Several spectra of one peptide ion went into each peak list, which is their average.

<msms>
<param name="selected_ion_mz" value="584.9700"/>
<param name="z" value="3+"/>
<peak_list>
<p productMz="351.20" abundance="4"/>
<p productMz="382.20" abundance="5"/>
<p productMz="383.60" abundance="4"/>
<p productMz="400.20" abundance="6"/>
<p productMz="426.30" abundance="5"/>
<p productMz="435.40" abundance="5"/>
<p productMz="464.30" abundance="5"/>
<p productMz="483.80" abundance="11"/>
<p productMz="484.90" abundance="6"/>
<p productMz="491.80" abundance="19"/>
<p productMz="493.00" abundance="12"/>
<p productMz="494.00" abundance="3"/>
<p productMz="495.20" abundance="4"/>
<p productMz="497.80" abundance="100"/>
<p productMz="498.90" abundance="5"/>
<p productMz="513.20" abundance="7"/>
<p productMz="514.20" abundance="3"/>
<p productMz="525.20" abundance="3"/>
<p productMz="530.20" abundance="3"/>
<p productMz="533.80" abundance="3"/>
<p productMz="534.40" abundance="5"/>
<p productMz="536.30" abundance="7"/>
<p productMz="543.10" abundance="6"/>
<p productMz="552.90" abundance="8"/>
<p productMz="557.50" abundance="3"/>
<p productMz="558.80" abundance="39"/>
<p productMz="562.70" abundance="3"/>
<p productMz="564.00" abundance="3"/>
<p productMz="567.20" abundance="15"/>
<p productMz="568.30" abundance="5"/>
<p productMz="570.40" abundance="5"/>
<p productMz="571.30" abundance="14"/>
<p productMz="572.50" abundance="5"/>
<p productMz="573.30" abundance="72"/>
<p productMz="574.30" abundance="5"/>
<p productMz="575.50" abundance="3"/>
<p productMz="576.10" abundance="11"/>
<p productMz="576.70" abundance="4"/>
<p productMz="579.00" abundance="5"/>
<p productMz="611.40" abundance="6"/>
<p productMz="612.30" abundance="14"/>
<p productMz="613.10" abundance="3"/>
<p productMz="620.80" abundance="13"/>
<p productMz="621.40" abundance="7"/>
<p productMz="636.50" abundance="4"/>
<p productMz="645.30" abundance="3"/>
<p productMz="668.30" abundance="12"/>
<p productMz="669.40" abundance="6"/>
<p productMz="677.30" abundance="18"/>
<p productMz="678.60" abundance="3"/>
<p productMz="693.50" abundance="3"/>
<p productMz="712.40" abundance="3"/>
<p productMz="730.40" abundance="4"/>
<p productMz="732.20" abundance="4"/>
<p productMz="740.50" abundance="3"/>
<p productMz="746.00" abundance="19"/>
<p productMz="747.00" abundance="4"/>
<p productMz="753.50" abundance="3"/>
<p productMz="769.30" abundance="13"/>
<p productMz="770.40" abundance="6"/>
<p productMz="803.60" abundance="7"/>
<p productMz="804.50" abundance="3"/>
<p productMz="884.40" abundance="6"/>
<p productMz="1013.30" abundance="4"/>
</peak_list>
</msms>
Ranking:
- FDHLVKEDTGFIGFK (99%)
Formula: C83H121N19O23
Calculated monoisotopic mass: 1751.8883 Da
Matched intensity: 45%
Cleavages seen: 10 of 14
From protein: NAD-dependent dihydropyrimidine dehydrogenase subunit PreA (preA, P25889)
Residues: 61-75
Taxon: Escherichia coli
Annotated peaks: y3 (351.20); b3 (400.20); y4 (464.30); b8-18^2+ (483.80); b4-18 (495.20); y13^3+ (497.80); b4 (513.20); b4 isotope (514.20); y10^2+ (571.30); y5 (611.40); b5 (612.30); y11^2+ (620.80); b11^2+ (645.30); y6 (668.30); y6 isotope (669.40); y12^2+ (677.30); y13^2+ (746.00); y7 (769.30); y7 isotope (770.40); y8 (884.40)

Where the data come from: Origin (species): Escherichia coli. The peptide ions were fragmented by CID. Expect fragment mass errors of up to 0.5 m/z.